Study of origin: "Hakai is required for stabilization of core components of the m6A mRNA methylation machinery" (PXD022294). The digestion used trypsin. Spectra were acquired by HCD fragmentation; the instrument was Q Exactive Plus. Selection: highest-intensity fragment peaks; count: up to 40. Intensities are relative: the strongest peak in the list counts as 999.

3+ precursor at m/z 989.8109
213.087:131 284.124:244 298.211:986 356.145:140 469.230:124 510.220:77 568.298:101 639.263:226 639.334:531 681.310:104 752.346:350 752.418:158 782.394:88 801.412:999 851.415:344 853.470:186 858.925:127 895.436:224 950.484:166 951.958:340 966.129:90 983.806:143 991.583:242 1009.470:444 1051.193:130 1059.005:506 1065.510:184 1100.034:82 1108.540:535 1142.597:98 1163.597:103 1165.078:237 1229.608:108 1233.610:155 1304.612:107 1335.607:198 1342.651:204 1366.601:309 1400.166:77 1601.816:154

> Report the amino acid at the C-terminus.
Arginine, symbol R.

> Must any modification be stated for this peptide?
The answer is yes: a heavy SILAC label on R27.

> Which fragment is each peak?
298.211: y2, 639.334: y5, 752.418: y6, 853.470: y7, 1233.610: y10, 1601.816: y14, 801.412: y14²⁺, 858.925: y15²⁺, 951.958: y17²⁺, 1009.470: y18²⁺, 1059.005: y19²⁺, 1108.540: y20²⁺, 1165.078: y21²⁺, 1229.608: y22²⁺, 1342.651: y24²⁺, 895.436: y24³⁺, 1400.166: y25²⁺, 966.129: y26³⁺, 284.124: b3, 510.220: b5, 639.263: b6, 752.346: b7, 851.415: b8, 950.484: b9, 1065.510: b10, 1366.601: b13, 1335.607: b25²⁺, 1100.034: y20-NH3²⁺, 983.806: precursor-H2O³⁺, 213.087: internal PD, 356.145: internal PEE, 469.230: internal PEEI, 568.298: internal PEEIV, 681.310: internal PDPEEI

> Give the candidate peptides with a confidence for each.
APDPEEIVVDGEDPSALNEHTLPEDLR[+10.0083]
Certainty: 98%